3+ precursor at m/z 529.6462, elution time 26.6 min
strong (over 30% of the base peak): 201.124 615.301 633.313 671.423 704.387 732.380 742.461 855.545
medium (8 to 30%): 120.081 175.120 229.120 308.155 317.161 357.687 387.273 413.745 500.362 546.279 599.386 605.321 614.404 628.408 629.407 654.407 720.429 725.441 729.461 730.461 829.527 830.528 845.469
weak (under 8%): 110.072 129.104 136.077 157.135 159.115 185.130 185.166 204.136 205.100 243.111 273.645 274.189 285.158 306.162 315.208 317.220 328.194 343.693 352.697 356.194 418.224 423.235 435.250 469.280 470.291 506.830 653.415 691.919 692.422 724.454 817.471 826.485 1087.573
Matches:
1) RFGGQSVLAGNILVR, confident, 99%
Modifications: none
Theoretical neutral mass: 1585.9053 Da
Precursor mass error: +7.2 ppm
Matched intensity: 71%
Bond coverage: 11 of 14
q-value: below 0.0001
Residues the ladder does not order: R1-G4
Fragment ions:
| m/z | ion |
|---|---|
| 175.120 | y1 |
| 274.189 | y2 |
| 387.273 | y3 |
| 500.362 | y4 |
| 614.404 | y5 |
| 671.423 | y6 |
| 742.461 | y7 |
| 855.545 | y8 |
| 418.224 | b4 |
| 546.279 | b5 |
| 273.645 | b5 2+ |
| 633.313 | b6 |
| 317.161 | b6 2+ |
| 732.380 | b7 |
| 845.469 | b8 |
| 423.235 | b8 2+ |
| 1087.573 | b11 |
| 654.407 | y6-NH3 |
| 725.441 | y7-NH3 |
| 615.301 | b6-H2O |
| 308.155 | b6-H2O 2+ |
| 357.687 | b7-H2O 2+ |
| 605.321 | a6 |
| 704.387 | a7 |
| 817.471 | a8 |
| 157.135 | int LA-CO |
| 185.130 | int LA |
| 205.100 | int FG |
| 243.111 | int GGQ |
| 285.158 | int GNI |
| 356.194 | int LAGN |
| 120.081 | imm F |

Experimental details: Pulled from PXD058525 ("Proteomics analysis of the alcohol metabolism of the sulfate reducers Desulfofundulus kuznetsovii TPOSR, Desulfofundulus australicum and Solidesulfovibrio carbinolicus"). Sample details: material: cells; genotype: wild type; treatment: electron donor: ethanol; dose: 20 mM; medium: sulfate basal medium with cobalt and vitamin B12; time: mid-exponential phase. Enzymatic digestion was performed using trypsin. Acquired on Orbitrap Exploris 480 with HCD.